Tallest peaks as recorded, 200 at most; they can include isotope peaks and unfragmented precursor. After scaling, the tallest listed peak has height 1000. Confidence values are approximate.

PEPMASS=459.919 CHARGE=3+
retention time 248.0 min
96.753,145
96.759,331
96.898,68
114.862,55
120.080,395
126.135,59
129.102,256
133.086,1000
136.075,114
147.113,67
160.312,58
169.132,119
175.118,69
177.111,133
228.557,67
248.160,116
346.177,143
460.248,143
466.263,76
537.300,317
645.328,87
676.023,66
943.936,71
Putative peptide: VVM[Oxidation]LADPVAAFTK
P(correct): 99%
Runners-up: none in contention
Modifications: oxidation on M3 | Share of listed intensity explained: 37% | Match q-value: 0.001 | From protein: Peroxiredoxin-5 (TRIADDRAFT_49711, B3RLY4) | Location: 94-106 | Precursor neutral mass: 1376.735 Da
Fragment ions:
147.113 y(1)
248.160 y(2)
466.263 y(4)
537.300 y(5)
346.177 b(3)
645.328 b(6)
129.102 y(1)-H2O
120.080 immonium F

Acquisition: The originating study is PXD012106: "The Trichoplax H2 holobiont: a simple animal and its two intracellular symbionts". Sample origin: Trichoplax sp. H2. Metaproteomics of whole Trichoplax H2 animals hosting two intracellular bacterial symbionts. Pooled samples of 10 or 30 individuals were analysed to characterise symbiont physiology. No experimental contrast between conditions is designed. The sample: material: whole animals. Digestion of the proteins employed trypsin. Instrument = Q Exactive; fragmentation = HCD.